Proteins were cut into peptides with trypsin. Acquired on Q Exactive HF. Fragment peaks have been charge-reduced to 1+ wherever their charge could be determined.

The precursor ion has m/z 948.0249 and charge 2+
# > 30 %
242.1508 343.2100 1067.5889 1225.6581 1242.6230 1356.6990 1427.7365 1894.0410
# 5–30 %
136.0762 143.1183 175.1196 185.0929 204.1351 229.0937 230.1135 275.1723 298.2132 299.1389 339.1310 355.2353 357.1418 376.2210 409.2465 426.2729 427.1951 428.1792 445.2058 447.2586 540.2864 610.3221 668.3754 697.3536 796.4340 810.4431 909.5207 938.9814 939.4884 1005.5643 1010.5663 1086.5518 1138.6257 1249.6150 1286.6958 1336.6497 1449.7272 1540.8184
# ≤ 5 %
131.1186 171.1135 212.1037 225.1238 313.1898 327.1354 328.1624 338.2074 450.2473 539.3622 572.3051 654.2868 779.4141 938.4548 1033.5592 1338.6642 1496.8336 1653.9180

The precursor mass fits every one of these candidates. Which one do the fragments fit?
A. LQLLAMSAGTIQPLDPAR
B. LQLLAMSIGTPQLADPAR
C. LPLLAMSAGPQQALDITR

Choice A (LQLLAMSAGTIQPLDPAR). b and y ions matched: 16 for A, 11 for B and 1 for C.

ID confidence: 99%
Peak identities: y1 +R = 175.1196 | y3 +PA = 343.2100 | y6 +PLD = 668.3754 | y7 +Q = 796.4340 | y8 +I = 909.5207 | y9 +T = 1010.5663 | y10 +G = 1067.5889 | y11 +A = 1138.6257 | y12 +S = 1225.6581 | y13 +M = 1356.6990 | y14 +A = 1427.7365 | y15 +L = 1540.8184 | y16 +L = 1653.9180 | b2 +LQ = 242.1508 | b3 +L = 355.2353 | b5 +LA = 539.3622 | y7-NH3 = 779.4141 | b2-NH3 = 225.1238 | b3-NH3 = 338.2074 | internal AGT-H2O = 212.1037 | internal AGT = 230.1135 | internal LLA = 298.2132 | internal QLLA = 426.2729